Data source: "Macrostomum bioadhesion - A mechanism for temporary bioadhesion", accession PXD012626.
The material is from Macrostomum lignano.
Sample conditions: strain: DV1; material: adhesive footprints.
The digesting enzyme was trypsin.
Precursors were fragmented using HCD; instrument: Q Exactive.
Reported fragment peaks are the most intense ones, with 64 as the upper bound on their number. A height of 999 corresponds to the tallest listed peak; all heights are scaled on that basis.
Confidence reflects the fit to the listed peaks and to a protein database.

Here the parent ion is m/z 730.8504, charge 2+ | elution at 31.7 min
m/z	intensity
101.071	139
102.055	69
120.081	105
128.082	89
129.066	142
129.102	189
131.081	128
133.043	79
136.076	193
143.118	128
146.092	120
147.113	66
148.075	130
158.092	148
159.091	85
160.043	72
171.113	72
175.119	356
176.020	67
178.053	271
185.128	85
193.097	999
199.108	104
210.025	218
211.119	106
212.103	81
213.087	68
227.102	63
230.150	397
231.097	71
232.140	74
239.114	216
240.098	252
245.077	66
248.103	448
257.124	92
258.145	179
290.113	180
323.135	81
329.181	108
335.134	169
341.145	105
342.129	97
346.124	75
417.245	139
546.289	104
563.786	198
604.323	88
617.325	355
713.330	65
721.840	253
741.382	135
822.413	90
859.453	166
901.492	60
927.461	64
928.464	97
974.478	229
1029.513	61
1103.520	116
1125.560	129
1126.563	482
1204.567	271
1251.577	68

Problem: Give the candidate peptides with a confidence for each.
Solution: QQTEDEIAELER (high, 90%)

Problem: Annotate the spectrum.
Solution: 175.119 y1 +R, 417.245 y3 +LE, 546.289 y4 +E, 617.325 y5 +A, 859.453 y7 +EI, 974.478 y8 +D, 1103.520 y9 +E, 1204.567 y10 +T, 257.124 b2 +QQ, 158.092 y1-NH3, 239.114 b2-H2O, 240.098 b2-NH3, 341.145 b3-NH3, 101.071 a1, 721.840 prec-H2O 2+, 346.124 internal TED, 102.055 E immonium

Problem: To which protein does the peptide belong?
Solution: Tektin (A0A1I8ICR0), residues 583 to 594; it is shared, with other genes numbering 5.

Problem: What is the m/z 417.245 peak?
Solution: The signal at m/z 417.245 is annotated y3: the last 3 residues (LER), charge 1+.

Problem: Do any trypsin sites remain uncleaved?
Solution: No missed sites.